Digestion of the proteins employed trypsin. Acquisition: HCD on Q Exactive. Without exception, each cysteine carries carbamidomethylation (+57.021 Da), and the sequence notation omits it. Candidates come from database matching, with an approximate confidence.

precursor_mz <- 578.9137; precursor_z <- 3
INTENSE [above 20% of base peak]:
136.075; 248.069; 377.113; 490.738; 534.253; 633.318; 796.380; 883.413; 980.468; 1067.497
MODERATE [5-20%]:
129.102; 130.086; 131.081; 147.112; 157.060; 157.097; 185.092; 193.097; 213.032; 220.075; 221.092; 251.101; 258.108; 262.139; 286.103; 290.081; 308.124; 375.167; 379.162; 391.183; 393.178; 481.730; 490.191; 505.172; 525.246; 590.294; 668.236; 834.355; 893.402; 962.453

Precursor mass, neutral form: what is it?
1733.719 Da [(m/z − 1.00728) × 3].

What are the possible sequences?
SCEAGYSPSYK(+114.04)EDK
ID confidence: 99%

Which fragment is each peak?
147.112 y1, 262.139 y2, 391.183 y3, 633.318 y4, 796.380 y5, 883.413 y6, 980.468 y7, 490.738 y7++, 1067.497 y8, 534.253 y8++, 248.069 b2, 377.113 b3, 505.172 b5, 668.236 b6, 129.102 y1-H2O, 130.086 y1-NH3, 962.453 y7-H2O, 481.730 y7-H2O++, 525.246 y8-H2O++, 220.075 a2, 157.097 internal SP-CO, 185.092 internal SP, 193.097 internal GY-CO, 221.092 internal GY, 251.101 internal YS, 258.108 internal EAG, 290.081 internal CE, 308.124 internal GYS, 379.162 internal AGYS, 590.294 internal PSYK(+114.04), 136.075 imm Y

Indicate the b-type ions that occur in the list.
b2, b3, b5 and b6.

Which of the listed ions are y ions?
y1, y2, y3, y4, y5, y6, y7 and y8.

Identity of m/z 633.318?
The peak at m/z 633.318 comes from y4, that is, the last 4 residues (KEDK), charge 1+.